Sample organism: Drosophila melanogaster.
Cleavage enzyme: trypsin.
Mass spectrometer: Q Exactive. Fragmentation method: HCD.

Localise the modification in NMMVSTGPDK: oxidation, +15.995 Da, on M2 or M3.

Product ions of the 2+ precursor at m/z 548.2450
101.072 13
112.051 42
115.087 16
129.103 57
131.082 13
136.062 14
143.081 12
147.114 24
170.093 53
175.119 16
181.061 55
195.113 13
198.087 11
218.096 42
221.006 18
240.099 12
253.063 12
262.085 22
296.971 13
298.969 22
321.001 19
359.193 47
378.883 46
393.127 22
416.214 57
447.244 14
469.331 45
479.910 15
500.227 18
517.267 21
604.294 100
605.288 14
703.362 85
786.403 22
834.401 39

The location is M2: NM[+15.9949]MVSTGPDK. It is M2, and not M3, that fits b2 at 262.085 and y8 at 834.401.

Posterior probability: 0.99
Peak labels: 147.11 (y1); 359.19 (y3); 416.21 (y4); 517.27 (y5); 604.29 (y6); 703.36 (y7); 834.40 (y8); 262.09 (b2); 393.13 (b3); 129.10 (y1-H2O); 198.09 (b2-CH4SO)